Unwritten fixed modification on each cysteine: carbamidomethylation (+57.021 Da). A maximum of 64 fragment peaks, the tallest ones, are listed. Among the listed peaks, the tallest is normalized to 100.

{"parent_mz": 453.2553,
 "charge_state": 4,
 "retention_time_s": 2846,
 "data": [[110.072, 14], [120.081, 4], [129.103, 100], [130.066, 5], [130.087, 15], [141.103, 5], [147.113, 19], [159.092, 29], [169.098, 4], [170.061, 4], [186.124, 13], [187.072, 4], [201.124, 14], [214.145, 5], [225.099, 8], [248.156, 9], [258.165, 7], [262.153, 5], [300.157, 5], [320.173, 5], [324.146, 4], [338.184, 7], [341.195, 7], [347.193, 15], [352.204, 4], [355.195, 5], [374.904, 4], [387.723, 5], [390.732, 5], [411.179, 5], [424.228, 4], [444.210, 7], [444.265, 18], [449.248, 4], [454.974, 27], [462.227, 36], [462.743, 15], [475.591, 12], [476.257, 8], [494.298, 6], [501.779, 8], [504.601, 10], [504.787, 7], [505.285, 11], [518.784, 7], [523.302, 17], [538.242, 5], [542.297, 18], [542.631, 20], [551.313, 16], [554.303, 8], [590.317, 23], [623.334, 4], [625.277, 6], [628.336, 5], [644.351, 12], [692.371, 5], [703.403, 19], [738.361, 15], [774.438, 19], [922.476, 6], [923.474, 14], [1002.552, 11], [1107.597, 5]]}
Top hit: GKLSHWVDIALKDAEK
Match confidence: very high, 99%
Modifications: none
Formula: C82H132N22O24
Monoisotopic mass: 1808.9785 Da
Source protein: tRNA:m(4)X modification enzyme TRM13 homolog (TRMT13, Q9NUP7)
Protein's organism: Homo sapiens
Order taken from the database: G1-K2, K12-D13, A14-E15
Peak assignments:
147.113 y(1)
347.193 y(3)
590.317 y(5)
703.403 y(6)
352.204 y(6)++
774.438 y(7)
387.723 y(7)++
444.265 y(8)++
1002.552 y(9)
501.779 y(9)++
551.313 y(10)++
644.351 y(11)++
475.591 y(12)+++
504.601 y(13)+++
542.297 y(14)+++
186.124 b(2)
523.302 b(5)
262.153 b(5)++
355.195 b(6)++
923.474 b(8)
518.784 b(9)++
1107.597 b(10)
554.303 b(10)++
129.103 y(1)-H2O
130.087 y(1)-NH3
444.210 y(4)-H2O
169.098 b(2)-NH3
141.103 b(3)-H2O++
505.285 b(5)-H2O
187.072 DA internal
201.124 LS internal
225.099 SH internal
300.157 DIA internal
320.173 LSH-H2O internal
324.146 HW internal
338.184 LSH internal
411.179 SHW internal
538.242 HWVD internal
110.072 Imm-H
159.092 Imm-W
542.631 y(14)+++ isotope

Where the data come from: Organism(s): Homo sapiens. The proteins underwent trypsin digestion. The fragmentation method was HCD.